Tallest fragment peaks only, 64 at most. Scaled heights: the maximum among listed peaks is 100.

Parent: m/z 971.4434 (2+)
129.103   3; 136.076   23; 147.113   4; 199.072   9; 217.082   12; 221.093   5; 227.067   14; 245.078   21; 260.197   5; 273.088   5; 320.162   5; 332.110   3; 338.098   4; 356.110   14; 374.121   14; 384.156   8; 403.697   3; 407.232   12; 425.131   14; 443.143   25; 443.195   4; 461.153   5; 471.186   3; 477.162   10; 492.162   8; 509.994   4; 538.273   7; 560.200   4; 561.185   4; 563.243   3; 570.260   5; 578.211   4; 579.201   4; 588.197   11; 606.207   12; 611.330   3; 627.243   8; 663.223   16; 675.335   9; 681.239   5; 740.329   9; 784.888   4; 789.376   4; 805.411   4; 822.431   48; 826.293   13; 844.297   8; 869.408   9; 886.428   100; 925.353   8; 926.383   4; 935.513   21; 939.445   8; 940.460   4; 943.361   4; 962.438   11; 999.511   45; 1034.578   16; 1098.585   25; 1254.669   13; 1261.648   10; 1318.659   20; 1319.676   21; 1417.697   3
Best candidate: EDESYGYVLPNHMM(+15.99)LK (0.95)
Mods: oxidation on M14
Elemental formula: C85H128N20O28S2
Calculated mass: 1940.8648 Da
Bonds covered: 14 of 15
Source protein: Exosome complex component 10 (EXOSC10, Q01780)
Protein positions: 524-539
Taxon: Homo sapiens
Stretches of unproven order: E1-D2
Explained peaks: 886.428 [y7] | 822.431 [y7-CH4SO] | 999.511 [y8] | 1098.585 [y9] | 443.143 [b4-H2O] | 136.076 [imm Y] | 245.078 [b2] | 935.513 [y8-CH4SO] | 1318.659 [y11] | 1034.578 [y9-CH4SO] | 663.223 [b6-H2O] | 356.110 [b3-H2O] | 227.067 [b2-H2O] | 374.121 [b3] | 1254.669 [y11-CH4SO] | 826.293 [b7-H2O] | 217.082 [a2] | 606.207 [b5-H2O] | 407.232 [y3] | 962.438 [parent-H2O++] | 1261.648 [y10] | 675.335 [y5] | 869.408 [y7-NH3] | 844.297 [b7] | 939.445 [parent-CH4SO++] | 384.156 [int(YGY)] | 925.353 [b8-H2O] | 627.243 [int(PNHMM(+15.99))] | 538.273 [y4] | 260.197 [y2] | 320.162 [int(GYV)] | 461.153 [b4] | 221.093 [int(YG)] | 681.239 [b6] | 784.888 [y13++] | 943.361 [b8] | 789.376 [y6] | 147.113 [y1] | 471.186 [int(SYGY)] | 332.110 [int(DES)] | 129.103 [y1-H2O] | 611.330 [y5-CH4SO]

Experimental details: The sample under study is from Homo sapiens. Proteolytic enzyme: trypsin. Fragmentation mode: HCD.